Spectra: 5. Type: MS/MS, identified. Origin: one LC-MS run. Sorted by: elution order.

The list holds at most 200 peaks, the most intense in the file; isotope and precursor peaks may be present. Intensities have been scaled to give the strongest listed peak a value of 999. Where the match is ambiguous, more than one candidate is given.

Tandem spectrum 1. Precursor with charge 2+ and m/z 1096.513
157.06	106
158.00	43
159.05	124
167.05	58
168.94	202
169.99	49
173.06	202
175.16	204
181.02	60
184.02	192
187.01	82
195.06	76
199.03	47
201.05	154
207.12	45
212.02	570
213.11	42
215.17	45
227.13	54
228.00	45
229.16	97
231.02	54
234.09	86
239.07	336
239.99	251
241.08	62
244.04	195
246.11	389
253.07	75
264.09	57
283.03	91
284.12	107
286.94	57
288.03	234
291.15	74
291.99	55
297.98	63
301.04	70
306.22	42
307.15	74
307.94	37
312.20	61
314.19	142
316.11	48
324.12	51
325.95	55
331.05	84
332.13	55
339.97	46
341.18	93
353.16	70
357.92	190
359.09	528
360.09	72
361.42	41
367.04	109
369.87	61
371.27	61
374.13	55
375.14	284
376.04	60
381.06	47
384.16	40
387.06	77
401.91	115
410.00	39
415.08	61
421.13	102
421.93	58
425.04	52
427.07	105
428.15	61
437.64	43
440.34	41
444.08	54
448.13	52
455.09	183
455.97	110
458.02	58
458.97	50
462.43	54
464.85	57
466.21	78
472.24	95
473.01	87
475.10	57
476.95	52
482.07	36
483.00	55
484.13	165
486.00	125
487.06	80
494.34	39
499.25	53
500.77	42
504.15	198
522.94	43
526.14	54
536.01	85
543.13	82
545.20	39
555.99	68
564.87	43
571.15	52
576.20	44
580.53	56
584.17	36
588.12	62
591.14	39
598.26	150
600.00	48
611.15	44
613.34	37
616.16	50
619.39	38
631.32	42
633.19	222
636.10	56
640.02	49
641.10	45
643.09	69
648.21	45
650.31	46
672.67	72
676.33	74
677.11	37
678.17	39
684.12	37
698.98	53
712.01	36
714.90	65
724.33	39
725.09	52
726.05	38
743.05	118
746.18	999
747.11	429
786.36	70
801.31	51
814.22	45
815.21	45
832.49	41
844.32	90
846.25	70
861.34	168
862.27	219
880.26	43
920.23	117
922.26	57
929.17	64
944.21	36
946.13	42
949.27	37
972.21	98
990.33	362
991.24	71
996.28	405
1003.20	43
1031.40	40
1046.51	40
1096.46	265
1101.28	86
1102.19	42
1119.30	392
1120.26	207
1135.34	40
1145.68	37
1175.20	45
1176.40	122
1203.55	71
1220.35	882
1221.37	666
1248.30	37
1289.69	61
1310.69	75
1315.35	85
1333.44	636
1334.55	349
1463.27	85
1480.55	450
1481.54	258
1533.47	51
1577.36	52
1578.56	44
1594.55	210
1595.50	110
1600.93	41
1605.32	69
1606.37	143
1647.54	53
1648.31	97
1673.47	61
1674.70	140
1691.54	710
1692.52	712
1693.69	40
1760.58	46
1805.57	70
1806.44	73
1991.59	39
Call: VTGQ(deam)NPNFLTEEDIEEEAR (fairly high); VTGQN(deam)PNFLTEEDIEEEAR (very low)
Interpreted peaks for the first candidate: 246.11 y2, 375.14 y3, 504.15 y4, 633.19 y5, 746.18 y6, 861.34 y7, 990.33 y8, 1119.30 y9, 1220.35 y10, 1333.44 y11, 1480.55 y12, 1594.55 y13, 1691.54 y14, 1805.57 y15, 996.28 y17++, 201.05 b2, 387.06 b4, 598.26 b6, 357.92 y3-NH3, 486.00 y4-H2O, 1101.28 y9-H2O, 1315.35 y11-H2O, 483.00 b5-H2O, 484.13 b5-NH3, 173.06 a2, 359.09 a4, 684.12 a7, 972.21 b9 or y8-H2O, 376.04 y3 M+1, 747.11 y6 M+1, 991.24 y8 M+1, 1102.19 y9-H2O M+1, 1120.26 y9 M+1, 1221.37 y10 M+1, 1334.55 y11 M+1, 1481.54 y12 M+1, 1595.50 y13 M+1, 1692.52 y14 M+1, 1806.44 y15 M+1

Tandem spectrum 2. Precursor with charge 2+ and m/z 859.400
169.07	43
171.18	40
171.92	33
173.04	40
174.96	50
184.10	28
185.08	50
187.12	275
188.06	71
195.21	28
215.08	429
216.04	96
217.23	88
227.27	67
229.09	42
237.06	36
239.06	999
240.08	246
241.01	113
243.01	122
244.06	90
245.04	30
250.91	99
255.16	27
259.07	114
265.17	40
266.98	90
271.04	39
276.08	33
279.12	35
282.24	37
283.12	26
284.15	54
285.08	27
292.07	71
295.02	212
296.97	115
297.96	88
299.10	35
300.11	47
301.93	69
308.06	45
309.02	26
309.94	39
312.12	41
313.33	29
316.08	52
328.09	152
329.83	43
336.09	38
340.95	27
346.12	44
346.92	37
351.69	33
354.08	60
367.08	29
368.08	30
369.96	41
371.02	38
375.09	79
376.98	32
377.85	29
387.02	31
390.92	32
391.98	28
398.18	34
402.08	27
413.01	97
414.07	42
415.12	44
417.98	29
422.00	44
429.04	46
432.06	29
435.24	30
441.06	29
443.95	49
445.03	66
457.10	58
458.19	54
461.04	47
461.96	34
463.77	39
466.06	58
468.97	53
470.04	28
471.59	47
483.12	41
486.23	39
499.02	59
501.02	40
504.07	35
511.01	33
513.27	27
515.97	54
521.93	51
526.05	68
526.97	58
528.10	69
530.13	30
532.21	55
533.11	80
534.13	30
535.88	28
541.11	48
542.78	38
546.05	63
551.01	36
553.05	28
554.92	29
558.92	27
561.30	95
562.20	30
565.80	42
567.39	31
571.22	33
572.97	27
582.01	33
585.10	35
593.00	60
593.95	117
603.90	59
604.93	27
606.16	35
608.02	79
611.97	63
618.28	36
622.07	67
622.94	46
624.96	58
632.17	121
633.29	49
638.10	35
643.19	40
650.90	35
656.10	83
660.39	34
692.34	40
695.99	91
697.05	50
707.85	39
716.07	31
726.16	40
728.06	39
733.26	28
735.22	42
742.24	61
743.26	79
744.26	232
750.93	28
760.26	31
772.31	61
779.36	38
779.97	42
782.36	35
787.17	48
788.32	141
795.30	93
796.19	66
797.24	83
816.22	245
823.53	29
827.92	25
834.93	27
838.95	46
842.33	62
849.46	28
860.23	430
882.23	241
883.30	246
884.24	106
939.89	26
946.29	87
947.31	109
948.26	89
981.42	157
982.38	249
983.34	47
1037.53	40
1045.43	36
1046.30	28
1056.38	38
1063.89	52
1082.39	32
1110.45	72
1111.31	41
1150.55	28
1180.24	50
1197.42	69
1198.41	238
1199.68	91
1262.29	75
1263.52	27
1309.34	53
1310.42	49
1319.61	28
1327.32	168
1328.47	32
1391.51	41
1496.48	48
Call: DVIESEVSYACM(ox)VTR (high)
Interpreted peaks: 276.08 y2, 946.29 y8, 695.99 y12++, 215.08 b2, 328.09 b3, 772.31 b7, 259.07 y2-NH3, 187.12 a2

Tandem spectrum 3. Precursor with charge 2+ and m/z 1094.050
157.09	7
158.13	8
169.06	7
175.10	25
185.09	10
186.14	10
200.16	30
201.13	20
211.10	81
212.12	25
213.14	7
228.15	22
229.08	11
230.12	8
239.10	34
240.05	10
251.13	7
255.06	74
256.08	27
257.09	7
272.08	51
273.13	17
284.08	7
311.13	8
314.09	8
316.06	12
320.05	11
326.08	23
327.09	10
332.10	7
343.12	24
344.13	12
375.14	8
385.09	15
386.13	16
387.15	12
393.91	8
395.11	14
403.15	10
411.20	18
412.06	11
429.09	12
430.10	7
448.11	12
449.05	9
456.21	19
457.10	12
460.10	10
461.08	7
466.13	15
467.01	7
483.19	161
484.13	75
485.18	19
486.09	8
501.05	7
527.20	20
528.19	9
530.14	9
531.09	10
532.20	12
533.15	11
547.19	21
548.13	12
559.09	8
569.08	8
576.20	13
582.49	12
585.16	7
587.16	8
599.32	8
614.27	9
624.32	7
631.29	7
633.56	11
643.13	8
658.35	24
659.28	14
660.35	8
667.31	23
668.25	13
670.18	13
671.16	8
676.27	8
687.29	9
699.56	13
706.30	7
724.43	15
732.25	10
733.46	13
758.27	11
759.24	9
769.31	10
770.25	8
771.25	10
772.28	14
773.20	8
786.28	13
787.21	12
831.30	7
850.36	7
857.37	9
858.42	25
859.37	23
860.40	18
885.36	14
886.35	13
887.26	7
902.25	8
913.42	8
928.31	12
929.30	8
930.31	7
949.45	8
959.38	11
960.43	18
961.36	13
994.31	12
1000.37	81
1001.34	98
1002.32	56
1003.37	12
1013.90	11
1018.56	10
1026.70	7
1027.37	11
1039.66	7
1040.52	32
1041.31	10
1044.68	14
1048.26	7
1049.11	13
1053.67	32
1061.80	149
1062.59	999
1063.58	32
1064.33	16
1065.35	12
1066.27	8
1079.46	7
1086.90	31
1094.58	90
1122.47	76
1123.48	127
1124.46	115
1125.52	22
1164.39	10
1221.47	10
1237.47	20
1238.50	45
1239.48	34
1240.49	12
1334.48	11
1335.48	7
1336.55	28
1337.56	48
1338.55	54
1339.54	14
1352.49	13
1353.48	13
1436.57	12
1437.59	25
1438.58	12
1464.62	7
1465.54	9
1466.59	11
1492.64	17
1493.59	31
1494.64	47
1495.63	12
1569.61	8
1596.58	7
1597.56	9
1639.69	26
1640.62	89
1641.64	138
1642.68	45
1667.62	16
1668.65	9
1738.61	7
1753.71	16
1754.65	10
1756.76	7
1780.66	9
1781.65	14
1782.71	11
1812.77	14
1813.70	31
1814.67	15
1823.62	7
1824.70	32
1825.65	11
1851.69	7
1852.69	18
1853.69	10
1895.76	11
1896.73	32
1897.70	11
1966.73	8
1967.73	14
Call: ARM(ox)GDFGVVDYTSLMALAPR selected as M+1 (high)
Interpreted peaks: 175.10 y1, 272.08 y2, 343.12 y3, 527.20 y5, 658.35 y6, 858.42 y8, 1122.47 y10, 1237.47 y11, 1336.55 y12, 1639.69 y15, 228.15 b2, 547.19 b5, 255.06 y2-NH3, 326.08 y3-NH3, 211.10 b2-NH3, 1641.64 b15-H2O, 1896.73 b18-H2O, 200.16 a2, 528.19 y5 M+1, 1897.70 b18-H2O M+1

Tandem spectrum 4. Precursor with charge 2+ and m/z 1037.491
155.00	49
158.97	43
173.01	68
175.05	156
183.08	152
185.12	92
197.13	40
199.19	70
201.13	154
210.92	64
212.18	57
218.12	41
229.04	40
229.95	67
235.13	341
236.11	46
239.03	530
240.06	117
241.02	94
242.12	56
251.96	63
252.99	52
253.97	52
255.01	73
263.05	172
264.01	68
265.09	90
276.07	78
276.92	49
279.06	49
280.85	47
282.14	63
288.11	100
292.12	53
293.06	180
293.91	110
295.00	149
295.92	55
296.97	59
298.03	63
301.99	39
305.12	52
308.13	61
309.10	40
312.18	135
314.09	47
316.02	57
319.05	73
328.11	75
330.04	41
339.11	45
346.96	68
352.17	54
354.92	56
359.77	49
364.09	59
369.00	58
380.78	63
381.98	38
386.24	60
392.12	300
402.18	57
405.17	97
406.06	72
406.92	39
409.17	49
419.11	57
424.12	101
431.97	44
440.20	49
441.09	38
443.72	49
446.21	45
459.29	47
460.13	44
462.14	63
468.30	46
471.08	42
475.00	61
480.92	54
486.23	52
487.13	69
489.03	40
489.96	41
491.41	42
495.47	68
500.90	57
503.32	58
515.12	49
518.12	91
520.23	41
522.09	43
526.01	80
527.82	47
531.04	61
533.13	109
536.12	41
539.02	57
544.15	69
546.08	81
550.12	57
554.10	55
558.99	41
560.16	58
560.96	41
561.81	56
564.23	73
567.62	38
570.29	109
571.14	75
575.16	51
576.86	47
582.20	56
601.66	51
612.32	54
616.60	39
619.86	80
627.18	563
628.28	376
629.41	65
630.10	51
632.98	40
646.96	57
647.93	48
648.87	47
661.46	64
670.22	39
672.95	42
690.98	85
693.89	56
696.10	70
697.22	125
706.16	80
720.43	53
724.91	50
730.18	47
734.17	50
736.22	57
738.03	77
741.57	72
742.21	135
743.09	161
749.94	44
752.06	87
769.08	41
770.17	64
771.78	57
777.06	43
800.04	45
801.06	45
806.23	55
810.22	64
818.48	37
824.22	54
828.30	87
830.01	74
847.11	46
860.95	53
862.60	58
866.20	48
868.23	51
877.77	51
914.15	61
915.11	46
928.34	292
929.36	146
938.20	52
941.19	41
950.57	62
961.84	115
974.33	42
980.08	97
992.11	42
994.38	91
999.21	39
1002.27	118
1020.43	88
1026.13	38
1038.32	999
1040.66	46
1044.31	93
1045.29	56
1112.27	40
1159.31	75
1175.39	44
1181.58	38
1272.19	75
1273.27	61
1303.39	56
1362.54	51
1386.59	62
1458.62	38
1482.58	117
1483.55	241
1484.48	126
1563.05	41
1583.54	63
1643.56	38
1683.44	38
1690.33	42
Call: VYEVTPLNDDWN(deam)GFFTR (fairly high)
Interpreted peaks: 175.05 y1, 276.07 y2, 570.29 y4, 627.18 y5, 742.21 y6, 928.34 y7, 522.09 y8++, 1482.58 y12, 1583.54 y13, 263.05 b2, 392.12 b3, 405.17 y3-H2O, 235.13 a2, 364.09 a3, 564.23 a5, 158.97 imm W, 929.36 y7 M+1

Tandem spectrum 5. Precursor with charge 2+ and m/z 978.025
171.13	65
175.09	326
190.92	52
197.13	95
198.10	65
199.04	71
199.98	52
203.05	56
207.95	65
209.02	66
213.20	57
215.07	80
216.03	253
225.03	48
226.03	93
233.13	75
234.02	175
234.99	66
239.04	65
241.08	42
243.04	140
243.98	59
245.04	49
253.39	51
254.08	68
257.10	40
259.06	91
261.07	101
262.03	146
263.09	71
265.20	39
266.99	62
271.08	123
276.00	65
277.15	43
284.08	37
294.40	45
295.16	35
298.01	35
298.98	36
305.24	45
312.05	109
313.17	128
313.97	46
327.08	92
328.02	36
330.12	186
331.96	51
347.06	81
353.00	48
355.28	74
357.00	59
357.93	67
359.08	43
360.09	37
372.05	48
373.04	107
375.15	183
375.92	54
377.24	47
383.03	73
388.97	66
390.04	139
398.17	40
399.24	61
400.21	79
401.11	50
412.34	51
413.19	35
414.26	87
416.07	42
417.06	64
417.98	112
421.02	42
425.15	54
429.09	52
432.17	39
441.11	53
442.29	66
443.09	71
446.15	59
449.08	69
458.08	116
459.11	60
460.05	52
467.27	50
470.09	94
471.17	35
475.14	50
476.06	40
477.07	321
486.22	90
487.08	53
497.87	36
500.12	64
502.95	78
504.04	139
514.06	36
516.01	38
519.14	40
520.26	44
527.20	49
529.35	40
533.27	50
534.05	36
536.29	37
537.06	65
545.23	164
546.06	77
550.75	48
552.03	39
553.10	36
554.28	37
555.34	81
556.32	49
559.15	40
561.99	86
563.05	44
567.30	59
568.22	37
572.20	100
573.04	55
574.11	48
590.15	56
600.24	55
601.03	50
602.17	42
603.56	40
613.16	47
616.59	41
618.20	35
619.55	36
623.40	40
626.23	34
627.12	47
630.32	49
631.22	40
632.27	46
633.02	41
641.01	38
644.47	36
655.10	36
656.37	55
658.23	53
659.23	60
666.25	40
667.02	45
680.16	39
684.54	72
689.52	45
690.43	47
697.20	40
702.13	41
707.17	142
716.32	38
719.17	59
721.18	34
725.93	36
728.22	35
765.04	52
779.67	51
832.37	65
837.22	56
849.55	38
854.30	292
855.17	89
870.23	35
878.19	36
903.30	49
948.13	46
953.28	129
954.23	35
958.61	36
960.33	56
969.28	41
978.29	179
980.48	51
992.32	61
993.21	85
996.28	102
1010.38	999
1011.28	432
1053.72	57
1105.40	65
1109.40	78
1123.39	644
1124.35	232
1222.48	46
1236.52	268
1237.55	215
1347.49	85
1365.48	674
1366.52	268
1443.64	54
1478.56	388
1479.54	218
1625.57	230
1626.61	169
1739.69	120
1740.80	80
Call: SKNFLELLGVFSE(me)SNTR (fairly high)
Interpreted peaks: 175.09 y1, 276.00 y2, 390.04 y3, 707.17 y6, 854.30 y7, 953.28 y8, 1010.38 y9, 1123.39 y10, 1236.52 y11, 1365.48 y12, 1478.56 y13, 1625.57 y14, 1739.69 y15, 216.03 b2, 330.12 b3, 590.15 b5, 719.17 b6, 832.37 b7, 259.06 y2-NH3, 372.05 y3-H2O, 373.04 y3-NH3, 992.32 y9-H2O, 993.21 y9-NH3, 1105.40 y10-H2O, 1347.49 y12-H2O, 199.04 b2-NH3, 312.05 b3-H2O, 313.17 b3-NH3, 572.20 b5-H2O, 702.13 b6-NH3, 449.08 a4, 477.07 y4 or b4, 561.99 y10++ or a5, 855.17 y7 M+1, 954.23 y8 M+1, 1011.28 y9 M+1, 1124.35 y10 M+1, 1237.55 y11 M+1, 1366.52 y12 M+1, 1479.54 y13 M+1, 1626.61 y14 M+1, 1740.80 y15 M+1

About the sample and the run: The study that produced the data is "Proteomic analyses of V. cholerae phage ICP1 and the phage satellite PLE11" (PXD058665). Organisms in this study: Vibrio cholerae O1 biovar El Tor str. N16961 and Vibrio phage ICP1_2006_E. Recorded for this sample: strain: ICP1_2006_Dha_E deltaCRISPR deltacas2-3; material: purified ICP1 virions; genotype: PLE-negative host; treatment: infection with ICP1_2006_Dha_E deltaCRISPR deltacas2-3 at MOI 2.5. Enzyme used for proteolysis: trypsin. Spectra were recorded on Orbitrap Fusion Lumos using HCD fragmentation. Expect fragment mass errors of up to 0.5 m/z.